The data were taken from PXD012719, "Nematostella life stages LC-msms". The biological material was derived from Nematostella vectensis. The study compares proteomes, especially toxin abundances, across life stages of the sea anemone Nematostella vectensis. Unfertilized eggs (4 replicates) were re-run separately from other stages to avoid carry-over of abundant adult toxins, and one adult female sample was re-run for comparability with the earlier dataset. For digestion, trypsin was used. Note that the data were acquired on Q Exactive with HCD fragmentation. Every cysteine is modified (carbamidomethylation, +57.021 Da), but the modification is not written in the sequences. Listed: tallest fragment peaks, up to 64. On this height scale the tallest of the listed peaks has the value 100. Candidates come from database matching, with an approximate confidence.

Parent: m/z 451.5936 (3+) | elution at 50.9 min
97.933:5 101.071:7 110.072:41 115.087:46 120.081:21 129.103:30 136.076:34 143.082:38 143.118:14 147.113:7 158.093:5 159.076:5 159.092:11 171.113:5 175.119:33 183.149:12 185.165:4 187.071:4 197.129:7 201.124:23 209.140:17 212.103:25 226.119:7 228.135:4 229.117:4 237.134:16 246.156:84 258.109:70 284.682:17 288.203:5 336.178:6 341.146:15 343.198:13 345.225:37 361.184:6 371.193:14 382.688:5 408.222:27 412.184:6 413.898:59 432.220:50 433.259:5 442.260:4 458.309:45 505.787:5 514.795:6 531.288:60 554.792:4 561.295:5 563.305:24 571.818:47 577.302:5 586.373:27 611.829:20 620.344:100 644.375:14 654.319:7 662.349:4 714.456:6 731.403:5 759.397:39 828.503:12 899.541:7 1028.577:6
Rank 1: IPNEANKQIGLR (prob. 0.99)
Molecular formula: C58H101N19O18
Calculated mass: 1351.7572 Da
Matched intensity: 38%
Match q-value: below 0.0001
From protein: Vitellogenin (NEMVEDRAFT_v1g205229, A7S177)
Organism: Nematostella vectensis
Observed mass: 1351.759 Da
Residues the ladder does not order: none
Peak labels: 175.119 y1; 288.203 y2; 345.225 y3; 458.309 y4; 586.373 y5; 714.456 y6; 828.503 y7; 899.541 y8; 1028.577 y9; 514.795 y9^2; 571.818 y10^2; 620.344 y11^2; 413.898 y11^3; 158.093 y1-NH3; 505.787 y9-H2O^2; 563.305 y10-NH3^2; 611.829 y11-NH3^2; 183.149 a2; 341.146 internal-PNE; 412.184 internal-PNEA; 654.319 internal-PNEANK; 101.071 immonium Q